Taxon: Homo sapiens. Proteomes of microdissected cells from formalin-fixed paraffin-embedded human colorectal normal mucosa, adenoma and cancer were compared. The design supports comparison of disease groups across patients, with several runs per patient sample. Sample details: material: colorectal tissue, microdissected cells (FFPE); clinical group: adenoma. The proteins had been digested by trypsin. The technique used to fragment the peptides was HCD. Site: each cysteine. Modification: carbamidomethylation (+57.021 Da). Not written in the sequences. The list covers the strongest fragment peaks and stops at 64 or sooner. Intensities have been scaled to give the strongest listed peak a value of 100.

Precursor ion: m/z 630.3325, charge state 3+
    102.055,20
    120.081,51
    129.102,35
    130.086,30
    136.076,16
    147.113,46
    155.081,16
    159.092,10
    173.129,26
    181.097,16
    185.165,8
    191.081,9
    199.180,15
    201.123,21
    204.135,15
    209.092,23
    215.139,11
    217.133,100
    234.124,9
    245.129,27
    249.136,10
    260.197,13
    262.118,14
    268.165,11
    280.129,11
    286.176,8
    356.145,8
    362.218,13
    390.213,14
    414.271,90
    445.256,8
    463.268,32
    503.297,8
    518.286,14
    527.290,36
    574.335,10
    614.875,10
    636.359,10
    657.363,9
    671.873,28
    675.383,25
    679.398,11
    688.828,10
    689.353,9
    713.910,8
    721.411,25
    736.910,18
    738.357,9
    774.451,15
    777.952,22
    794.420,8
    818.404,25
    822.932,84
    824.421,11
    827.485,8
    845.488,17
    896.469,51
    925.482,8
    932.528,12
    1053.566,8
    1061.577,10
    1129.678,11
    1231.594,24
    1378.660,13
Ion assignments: {"y1 +K": 147.113, "y2 +L": 260.197, "y4 +PG": 414.271, "y10": 1129.678, "y11(2+) +V": 614.875, "y12(2+) +E": 679.398, "y13(2+) +D": 736.910, "y14(2+) +D": 794.420, "y15(2+) +G": 822.932, "y16(2+) +F": 896.469, "b2 +PF": 245.129, "b12(2+)": 688.828, "b13(2+) +V": 738.357, "y1-H2O": 129.102, "y1-NH3": 130.086, "a2": 217.133, "int(PG)": 155.081, "int(AVP)": 268.165, "Imm-E": 102.055, "Imm-F": 120.081}
Assignment: PFGDDEVELFRAVPGLK - confident, 99%
Error: +1.4 ppm
Share of listed intensity explained: 50%
Backbone bonds with an ion: 11 of 16
From protein: Tetratricopeptide repeat protein 39A (TTC39A, Q5SRH9)
Protein's organism: Homo sapiens
Observed mass: 1887.976 Da
Residues the ladder does not order: E8-A12, P14-G15